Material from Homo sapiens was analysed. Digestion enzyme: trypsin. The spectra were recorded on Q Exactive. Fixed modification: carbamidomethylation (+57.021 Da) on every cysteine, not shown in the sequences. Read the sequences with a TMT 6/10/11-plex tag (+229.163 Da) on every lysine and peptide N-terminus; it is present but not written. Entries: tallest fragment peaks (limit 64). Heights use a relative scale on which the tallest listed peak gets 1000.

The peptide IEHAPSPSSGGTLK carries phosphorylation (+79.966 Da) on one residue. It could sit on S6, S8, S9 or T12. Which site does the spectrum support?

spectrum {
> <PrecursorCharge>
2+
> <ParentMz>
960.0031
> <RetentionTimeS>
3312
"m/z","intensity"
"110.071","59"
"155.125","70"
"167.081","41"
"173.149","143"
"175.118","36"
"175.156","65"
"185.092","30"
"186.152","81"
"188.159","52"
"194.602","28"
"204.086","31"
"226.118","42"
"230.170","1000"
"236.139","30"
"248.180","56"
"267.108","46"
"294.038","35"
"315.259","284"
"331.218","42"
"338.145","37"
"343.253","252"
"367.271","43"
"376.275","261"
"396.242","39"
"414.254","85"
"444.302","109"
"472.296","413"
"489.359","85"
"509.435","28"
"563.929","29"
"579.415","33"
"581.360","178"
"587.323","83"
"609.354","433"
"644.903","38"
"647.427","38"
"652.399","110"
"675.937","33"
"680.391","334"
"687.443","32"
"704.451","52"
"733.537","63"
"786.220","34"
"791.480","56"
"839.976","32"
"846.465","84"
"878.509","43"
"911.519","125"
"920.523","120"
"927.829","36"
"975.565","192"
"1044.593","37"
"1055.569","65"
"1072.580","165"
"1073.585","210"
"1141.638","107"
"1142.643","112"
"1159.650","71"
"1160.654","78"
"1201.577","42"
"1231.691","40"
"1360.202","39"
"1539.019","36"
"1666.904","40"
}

With the modification at S6, the peptide reads IEHAPS(+79.97)PSSGGTLK. The ion evidence from y7+ at 878.509 and y8+ at 975.565 matches a modified S6 and not a modification on S8. ion(s): y6+ at 791.480, y7+ at 878.509 and y8+ at 975.565 | fits: S6 | does not fit: S9. Compatible with y5+ at 704.451, y6+ at 791.480 and y8+ at 975.565: S6. Not compatible: T12.

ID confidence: 99%
Peak labels: 376.275 y1+; 489.359 y2+; 647.427 y4+; 704.451 y5+; 791.480 y6+; 878.509 y7+; 975.565 y8+; 343.253 b1+; 472.296 b2+; 609.354 b3+; 680.391 b4+; 1044.593 y9-H3PO4+; 1141.638 y10-H3PO4+; 846.465 b6-H3PO4+; 315.259 a1+; 444.302 a2+; 581.360 a3+; 652.399 a4+; 167.081 internal PS-H2O; 185.092 internal PS; 267.108 internal EH; 338.145 internal EHA; 110.071 imm(H); 230.170 intact tag; 1142.643 y10-H3PO4+ M+1